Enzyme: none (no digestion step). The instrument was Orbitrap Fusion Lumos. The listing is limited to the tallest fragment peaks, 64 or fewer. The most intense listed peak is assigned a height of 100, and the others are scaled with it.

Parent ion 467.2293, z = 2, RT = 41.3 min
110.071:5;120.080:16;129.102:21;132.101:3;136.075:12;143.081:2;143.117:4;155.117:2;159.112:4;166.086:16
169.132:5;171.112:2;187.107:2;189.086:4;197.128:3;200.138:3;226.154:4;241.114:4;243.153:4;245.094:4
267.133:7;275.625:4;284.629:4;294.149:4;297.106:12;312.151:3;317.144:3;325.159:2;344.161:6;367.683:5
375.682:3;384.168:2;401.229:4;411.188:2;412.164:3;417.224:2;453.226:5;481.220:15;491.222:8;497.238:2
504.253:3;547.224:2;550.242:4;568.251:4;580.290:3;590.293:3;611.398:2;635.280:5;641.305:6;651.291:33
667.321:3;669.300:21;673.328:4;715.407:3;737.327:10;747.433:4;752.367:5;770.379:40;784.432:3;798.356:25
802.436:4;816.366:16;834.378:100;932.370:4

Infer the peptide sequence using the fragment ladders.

The precursor ion (m/z 467.2293, charge 2+) has a neutral mass of 932.444 Da.

y ladder as read from the C-terminus, with water plus a proton (19.018) as the base:
y1 166.086: +147.068 = F
y2 267.133: +101.047 = T
y4 491.222: +224.089 = possibly H + S (order not shown)
y5 590.293: +99.071 = V
y6 737.327: +147.034 = M(+15.99)
y7 834.378: +97.051 = P
Remainder from the last y ion to MH+: 99.07 = V

Here is the b series, read from the N-terminus and starting from a proton (1.007):
b2 197.128: +196.121 = possibly P + V (order not shown)
b3 344.161: +147.033 = M(+15.99)
b5 580.290: +236.129 = possibly H + V (order not shown)
b6 667.321: +87.031 = S
Beyond the last b ion, up to the whole peptide (MH+, less water): 248.12 = possibly F + T (order not shown)

Joining the ladders at b 580.290 and y 491.222: 137.05 = H

Peptide matched to the spectrum: VPM[Oxidation]VHSTF, computed mass 932.443 Da.

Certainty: 0.99
Explained peaks:
110.071 → immonium H
120.080 → immonium F
166.086 → y1
169.132 → a2
197.128 → b2
267.133 → y2
325.159 → b6-H2O++
344.161 → b3
375.682 → b7-H2O++
384.168 → internal M[Oxidation]VH
481.220 → internal PM[Oxidation]VH
491.222 → y4
568.251 → internal PM[Oxidation]VHS
580.290 → b5
590.293 → y5
667.321 → b6
669.300 → internal PM[Oxidation]VHST
673.328 → y6-CH4SO
737.327 → y6
770.379 → y7-CH4SO
816.366 → y7-H2O
834.378 → y7